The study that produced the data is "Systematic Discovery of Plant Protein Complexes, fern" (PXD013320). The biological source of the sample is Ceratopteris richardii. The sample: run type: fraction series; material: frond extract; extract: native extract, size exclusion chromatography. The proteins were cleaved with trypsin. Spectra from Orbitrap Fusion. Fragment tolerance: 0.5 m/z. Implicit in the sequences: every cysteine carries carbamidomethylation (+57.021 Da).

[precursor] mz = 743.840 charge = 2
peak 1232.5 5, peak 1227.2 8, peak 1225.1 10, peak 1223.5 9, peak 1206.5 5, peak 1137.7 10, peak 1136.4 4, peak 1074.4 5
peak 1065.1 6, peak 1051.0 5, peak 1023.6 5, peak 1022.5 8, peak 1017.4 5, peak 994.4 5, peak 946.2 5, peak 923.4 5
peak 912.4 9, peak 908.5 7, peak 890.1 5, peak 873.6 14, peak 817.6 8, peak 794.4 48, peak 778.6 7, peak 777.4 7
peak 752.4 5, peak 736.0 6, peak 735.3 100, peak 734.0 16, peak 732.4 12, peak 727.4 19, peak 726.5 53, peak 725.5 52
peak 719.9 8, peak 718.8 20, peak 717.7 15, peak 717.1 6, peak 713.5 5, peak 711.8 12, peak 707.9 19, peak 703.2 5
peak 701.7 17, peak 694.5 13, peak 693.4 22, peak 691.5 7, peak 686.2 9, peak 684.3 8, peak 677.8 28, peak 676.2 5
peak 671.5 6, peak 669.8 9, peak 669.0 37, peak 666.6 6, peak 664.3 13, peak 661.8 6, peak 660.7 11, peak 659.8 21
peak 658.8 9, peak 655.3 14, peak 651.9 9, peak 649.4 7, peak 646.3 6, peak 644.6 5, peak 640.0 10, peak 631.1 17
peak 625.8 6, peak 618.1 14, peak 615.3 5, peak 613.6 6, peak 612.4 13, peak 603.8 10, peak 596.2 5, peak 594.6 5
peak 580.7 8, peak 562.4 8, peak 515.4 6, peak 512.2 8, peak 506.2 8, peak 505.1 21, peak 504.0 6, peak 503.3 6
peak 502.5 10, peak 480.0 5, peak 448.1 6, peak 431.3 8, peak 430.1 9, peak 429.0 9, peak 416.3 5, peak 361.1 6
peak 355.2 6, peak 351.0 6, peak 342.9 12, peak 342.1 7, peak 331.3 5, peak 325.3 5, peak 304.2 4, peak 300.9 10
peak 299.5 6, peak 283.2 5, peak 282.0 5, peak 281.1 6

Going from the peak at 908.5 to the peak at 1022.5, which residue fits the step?
Gap: 114.0 | Match: asparagine (N) | Residue mass: 114.0

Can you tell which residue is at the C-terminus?
Asparagine (N).

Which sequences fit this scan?
LHQNSLTNNNSMN
Certainty: 99%

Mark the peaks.
361.1 -> b3-H2O+, 448.1 -> y4-NH3+, 612.4 -> b11++, 669.0 -> b12-H2O++, 693.4 -> y6+ or b6+, 794.4 -> y7+, 908.5 -> b8+, 1022.5 -> b9+, 1023.6 -> b9+ iso1, 1136.4 -> b10+, 1206.5 -> b11-NH3+, 1223.5 -> b11+

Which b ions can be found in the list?
b8, b9, b10 and b11.

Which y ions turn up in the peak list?
y7.

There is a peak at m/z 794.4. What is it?
m/z 794.4 is labelled y7+, which refers to the last 7 residues (TNNNSMN), charge 1+.